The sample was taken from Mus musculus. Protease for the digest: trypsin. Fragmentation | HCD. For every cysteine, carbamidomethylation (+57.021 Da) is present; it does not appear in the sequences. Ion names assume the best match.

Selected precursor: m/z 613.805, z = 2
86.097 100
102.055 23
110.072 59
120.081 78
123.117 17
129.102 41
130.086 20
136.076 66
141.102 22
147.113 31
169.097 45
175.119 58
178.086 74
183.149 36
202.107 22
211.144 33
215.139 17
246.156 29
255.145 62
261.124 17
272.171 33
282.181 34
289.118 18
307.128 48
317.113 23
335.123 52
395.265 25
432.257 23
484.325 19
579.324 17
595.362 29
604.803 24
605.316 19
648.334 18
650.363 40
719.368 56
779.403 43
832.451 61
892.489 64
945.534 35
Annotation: 175.12 (y1 +R); 432.26 (y3 +KE); 579.32 (y4 +F); 650.36 (y5 +A); 779.40 (y6 +E); 892.49 (y7 +L); 335.12 (b2 +(ac)-YE); 317.11 (b2-H2O); 178.09 (a1); 307.13 (a2); 604.80 (prec-H2O 2+); 86.10 (Imm-L/I); 102.06 (Imm-E); 120.08 (Imm-F); 136.08 (Imm-Y)
Putative IDs:
  (ac)-YELEAFKER - likely
Neutral mass: 1225.595 Da